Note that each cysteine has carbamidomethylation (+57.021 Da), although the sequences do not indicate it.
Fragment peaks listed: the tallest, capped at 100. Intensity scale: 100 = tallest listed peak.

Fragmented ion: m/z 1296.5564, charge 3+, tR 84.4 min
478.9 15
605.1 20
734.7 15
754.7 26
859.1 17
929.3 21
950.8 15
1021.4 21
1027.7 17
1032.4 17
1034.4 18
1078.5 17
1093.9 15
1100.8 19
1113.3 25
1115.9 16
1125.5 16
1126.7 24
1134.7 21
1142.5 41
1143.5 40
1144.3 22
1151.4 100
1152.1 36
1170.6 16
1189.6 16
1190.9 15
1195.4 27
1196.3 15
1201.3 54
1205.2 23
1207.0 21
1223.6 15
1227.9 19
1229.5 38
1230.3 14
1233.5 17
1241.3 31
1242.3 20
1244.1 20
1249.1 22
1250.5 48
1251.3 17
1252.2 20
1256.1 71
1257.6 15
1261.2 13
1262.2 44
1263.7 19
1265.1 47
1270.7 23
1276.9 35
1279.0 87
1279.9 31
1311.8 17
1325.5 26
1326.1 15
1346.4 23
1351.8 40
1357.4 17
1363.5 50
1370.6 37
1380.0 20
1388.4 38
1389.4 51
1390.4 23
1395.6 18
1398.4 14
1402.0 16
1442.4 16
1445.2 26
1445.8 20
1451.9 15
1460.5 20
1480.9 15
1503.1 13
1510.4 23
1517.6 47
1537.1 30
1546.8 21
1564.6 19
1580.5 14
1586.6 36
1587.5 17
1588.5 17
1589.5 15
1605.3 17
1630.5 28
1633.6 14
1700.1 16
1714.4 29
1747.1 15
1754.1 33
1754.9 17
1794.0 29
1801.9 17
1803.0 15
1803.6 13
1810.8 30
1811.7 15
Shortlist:
* GFGTNFRFPTSGGASGGTGTSGGDQPTFQEEGADDDLYS [90%]
Mods: none | Formula: C165H235N45O65 | Bonds covered: 9 of 38 | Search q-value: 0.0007 | Observed mass: 3886.647 Da
Interpreted peaks:
929.3	b20²⁺
1078.5	b24-H2O²⁺
1113.3	y10
1125.5	b10
1142.5	b25-H2O²⁺
1151.4	b25²⁺
1195.4	b11-NH3
1196.3	b11-NH3 M+1
1241.3	y11
1242.3	y11 M+1
1250.5	b27²⁺
1388.4	y12
1517.6	b31²⁺
1586.6	y14
1587.5	y14 M+1
1714.4	y15
1754.1	b36²⁺

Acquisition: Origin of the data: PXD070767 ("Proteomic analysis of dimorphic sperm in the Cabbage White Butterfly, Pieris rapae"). Sampled organism(s): Pieris rapae rapae. Sample conditions: health: wild-caught adult male. Digestion was done with trypsin. Fragmentation by CID; spectra measured on Orbitrap Fusion Lumos. Fragments were measured at unit resolution, so match them within 0.5 m/z.